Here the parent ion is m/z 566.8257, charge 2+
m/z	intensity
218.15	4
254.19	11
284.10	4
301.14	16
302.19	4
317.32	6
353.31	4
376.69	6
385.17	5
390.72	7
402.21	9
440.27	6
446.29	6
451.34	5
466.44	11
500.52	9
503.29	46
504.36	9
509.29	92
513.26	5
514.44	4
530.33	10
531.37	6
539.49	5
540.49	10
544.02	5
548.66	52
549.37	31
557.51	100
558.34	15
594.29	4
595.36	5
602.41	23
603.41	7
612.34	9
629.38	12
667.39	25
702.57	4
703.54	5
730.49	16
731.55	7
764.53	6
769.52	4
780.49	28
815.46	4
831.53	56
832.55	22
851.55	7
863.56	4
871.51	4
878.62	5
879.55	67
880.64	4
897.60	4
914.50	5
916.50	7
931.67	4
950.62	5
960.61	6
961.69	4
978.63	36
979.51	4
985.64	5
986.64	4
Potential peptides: {"DR(+10)QQEIVVK(+8)": "99%"}
PTMs: a heavy SILAC label on R2 and a heavy SILAC label on K9
Calculated mass: 1131.6367 Da
Intensity explained: 44%
Bond coverage: 5 of 8
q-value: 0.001
Precursor neutral mass: 1131.637 Da
Order taken from the database: R2-E5
Annotated peaks: 353.31: y3, 466.44: y4, 509.29: y8^2, 667.39: b5, 780.49: b6, 879.55: b7, 978.63: b8, 500.52: y8-H2O^2, 960.61: b8-H2O, 950.62: a8, 254.19: a2 or y2, 557.51: prec-H2O^2, 880.64: b7 13C, 979.51: b8 13C

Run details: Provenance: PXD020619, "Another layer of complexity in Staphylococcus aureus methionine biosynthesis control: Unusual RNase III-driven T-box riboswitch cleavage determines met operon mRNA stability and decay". Sample: Staphylococcus aureus subsp. aureus str. Newman. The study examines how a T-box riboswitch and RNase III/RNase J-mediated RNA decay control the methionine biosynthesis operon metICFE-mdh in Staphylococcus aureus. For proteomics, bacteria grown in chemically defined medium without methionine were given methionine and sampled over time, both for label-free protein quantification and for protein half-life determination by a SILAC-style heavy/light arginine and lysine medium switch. Proteolytic enzyme: trypsin. Fragmentation used: CID. The fragment scans are low resolution (about ±0.5 m/z).